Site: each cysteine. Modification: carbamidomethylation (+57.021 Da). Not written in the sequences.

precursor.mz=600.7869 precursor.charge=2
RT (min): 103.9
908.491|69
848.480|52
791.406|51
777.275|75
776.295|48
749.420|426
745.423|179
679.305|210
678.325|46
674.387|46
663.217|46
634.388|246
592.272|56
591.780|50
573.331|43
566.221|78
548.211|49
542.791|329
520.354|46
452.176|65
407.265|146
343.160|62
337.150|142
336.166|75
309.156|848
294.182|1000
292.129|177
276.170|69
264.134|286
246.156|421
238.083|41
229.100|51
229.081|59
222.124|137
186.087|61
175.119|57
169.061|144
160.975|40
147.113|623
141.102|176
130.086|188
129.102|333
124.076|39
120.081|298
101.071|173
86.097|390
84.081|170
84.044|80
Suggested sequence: QGS(ph)VDNLIFK
Match probability: 99%
Alternative assignments: none found
Precursor mass error: +0.4 ppm
Bonds covered: 8 of 9
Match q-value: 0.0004
Protein match: Isoform c of Probable 3',5'-cyclic phosphodiesterase pde-3 (pde-3, Q8I0P7-4)
Residues: 46-55
Species: Caenorhabditis elegans
Neutral mass: 1199.559 Da
Matched peaks: {"84.044": "immonium Q-17", "84.081": "immonium K-17", "86.097": "immonium L/I", "101.071": "a1", "120.081": "immonium F", "129.102": "y1-18", "130.086": "y1-17", "147.113": "y1", "169.061": "b2-17", "186.087": "b2", "276.170": "y2-18", "294.182": "y2", "343.160": "internal-DNL", "407.265": "y3", "520.354": "y4", "591.780": "precursor-18^2+", "592.272": "precursor-17^2+", "634.388": "y5", "663.217": "b6-18", "749.420": "y6", "776.295": "b7-18", "777.275": "b7-17", "848.480": "y7"}

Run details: The sample was prepared from Caenorhabditis elegans. Conditions of this sample: material: whole animals, neuronal proteins labelled by TurboID; genotype: pan-neuronal pkc-1(A160E) gain of function; pan-neuronal TurboID; time: young adult; extract: streptavidin-enriched proteins, phosphopeptides. Cleaved with trypsin. Instrument used: Q Exactive HF. Fragmentation used: HCD.